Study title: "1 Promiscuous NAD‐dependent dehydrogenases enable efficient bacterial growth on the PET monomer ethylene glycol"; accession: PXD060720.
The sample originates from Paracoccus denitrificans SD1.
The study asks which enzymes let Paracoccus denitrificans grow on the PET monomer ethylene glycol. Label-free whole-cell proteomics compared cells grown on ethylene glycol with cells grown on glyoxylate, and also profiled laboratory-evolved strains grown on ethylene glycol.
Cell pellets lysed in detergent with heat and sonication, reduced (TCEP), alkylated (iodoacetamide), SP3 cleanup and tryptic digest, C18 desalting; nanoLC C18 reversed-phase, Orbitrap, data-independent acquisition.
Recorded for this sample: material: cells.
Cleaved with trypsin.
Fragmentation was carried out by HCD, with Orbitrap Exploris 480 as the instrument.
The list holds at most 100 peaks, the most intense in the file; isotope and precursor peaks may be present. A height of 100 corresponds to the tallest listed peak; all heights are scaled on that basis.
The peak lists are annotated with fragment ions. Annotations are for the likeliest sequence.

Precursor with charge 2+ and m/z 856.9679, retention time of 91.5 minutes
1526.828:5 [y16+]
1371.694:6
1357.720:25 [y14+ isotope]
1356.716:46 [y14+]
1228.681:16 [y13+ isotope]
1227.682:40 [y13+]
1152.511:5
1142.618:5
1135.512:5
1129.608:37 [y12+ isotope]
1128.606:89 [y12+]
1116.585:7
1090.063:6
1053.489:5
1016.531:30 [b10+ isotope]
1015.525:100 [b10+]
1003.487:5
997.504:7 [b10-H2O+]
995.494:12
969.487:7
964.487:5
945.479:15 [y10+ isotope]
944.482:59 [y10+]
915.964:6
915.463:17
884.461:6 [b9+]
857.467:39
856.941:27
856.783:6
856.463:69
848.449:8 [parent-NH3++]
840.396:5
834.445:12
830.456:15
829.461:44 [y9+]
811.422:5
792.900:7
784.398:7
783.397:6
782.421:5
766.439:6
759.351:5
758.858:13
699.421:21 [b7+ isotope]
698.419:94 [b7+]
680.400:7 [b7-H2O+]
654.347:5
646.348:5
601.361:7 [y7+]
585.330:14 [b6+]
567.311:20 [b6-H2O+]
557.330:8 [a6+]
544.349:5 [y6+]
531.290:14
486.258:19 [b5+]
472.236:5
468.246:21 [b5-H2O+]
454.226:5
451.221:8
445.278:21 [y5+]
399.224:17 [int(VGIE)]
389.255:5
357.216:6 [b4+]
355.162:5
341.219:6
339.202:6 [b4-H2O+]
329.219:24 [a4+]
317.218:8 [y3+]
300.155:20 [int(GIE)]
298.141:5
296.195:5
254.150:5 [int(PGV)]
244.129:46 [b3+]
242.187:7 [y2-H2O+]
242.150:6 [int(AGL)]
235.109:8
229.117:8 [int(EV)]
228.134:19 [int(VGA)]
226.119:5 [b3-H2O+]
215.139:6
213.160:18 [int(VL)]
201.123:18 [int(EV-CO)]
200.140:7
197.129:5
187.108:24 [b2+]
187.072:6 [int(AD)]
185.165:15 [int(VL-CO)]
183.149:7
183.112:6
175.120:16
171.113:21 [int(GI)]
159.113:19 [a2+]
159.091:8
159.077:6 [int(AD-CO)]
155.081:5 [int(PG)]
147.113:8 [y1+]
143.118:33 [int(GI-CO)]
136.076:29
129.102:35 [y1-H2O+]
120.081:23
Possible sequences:
- SVGIEVLADMPGVGAGLK, 0.99
Modifications: none
Chemical formula: C75H129N19O24S
Theoretical neutral mass: 1711.9179 Da
Intensity explained: 70%
Bonds covered: 14 of 17
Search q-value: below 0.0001
Protein match: Glucose-methanol-choline oxidoreductase (Pden_1044, A1B0W1)
Taxon: Paracoccus denitrificans
Neutral mass: 1711.921 Da